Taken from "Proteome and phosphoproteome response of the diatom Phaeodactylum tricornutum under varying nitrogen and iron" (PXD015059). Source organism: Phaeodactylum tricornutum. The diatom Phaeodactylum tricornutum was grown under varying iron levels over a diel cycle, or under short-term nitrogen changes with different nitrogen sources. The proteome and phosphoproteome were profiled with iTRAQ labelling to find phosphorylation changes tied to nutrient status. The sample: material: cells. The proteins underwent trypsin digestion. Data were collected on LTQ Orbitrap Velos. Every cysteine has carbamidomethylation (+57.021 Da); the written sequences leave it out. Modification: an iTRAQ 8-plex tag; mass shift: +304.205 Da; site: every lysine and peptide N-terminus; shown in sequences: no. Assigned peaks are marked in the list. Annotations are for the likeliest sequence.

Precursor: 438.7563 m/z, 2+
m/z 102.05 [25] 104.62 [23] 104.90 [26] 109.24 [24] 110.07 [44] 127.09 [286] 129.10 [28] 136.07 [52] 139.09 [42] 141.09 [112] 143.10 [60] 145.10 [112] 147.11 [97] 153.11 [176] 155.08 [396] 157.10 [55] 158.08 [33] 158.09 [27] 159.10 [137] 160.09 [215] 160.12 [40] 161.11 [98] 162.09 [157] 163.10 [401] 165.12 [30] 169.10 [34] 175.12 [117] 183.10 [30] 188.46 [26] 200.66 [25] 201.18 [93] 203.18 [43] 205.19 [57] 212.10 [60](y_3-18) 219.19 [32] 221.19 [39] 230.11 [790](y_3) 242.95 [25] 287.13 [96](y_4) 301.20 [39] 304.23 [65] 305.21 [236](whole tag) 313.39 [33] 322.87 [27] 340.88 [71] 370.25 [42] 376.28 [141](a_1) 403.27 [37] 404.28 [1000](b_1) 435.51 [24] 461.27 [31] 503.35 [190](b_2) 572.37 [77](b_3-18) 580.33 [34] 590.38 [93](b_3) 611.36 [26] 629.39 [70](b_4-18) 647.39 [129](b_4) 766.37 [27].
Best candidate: VVSGPGG
Certainty: more likely than not
Also possible: none
Neutral mass: 875.498 Da